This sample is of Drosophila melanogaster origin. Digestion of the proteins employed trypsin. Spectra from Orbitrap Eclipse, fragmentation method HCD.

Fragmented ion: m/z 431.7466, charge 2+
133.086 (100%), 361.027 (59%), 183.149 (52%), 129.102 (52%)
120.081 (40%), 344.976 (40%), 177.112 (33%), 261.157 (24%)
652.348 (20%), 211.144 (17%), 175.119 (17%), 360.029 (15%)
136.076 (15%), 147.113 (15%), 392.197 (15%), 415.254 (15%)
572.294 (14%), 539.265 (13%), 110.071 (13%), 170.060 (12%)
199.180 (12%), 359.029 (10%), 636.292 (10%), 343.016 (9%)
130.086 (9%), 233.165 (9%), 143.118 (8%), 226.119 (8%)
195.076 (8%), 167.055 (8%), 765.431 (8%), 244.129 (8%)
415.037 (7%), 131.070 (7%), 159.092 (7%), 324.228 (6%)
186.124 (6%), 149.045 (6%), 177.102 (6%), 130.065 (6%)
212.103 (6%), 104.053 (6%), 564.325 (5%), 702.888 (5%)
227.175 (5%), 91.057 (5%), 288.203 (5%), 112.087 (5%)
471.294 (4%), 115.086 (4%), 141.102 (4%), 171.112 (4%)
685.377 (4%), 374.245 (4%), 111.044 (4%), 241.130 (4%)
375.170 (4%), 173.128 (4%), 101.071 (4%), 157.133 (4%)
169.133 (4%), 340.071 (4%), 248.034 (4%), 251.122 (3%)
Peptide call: PILFMNK
Conf.: almost certain
Competing matches: none found
Modifications: none
Formula: C41H67N9O9S
Monoisotopic mass: 861.4782 Da
Error: +0.5 ppm
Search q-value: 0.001
Protein's organism: Drosophila melanogaster
Assigned peaks:
104.053	immonium M
120.081	immonium F
129.102	y(1)-H2O
130.086	y(1)-NH3
147.113	y(1)
183.149	a(2)
211.144	b(2)
244.129	y(2)-NH3
261.157	y(2)
324.228	b(3)
374.245	int ILF
375.170	y(3)-NH3
392.197	y(3)
471.294	b(4)
539.265	y(4)
652.348	y(5)
765.431	y(6)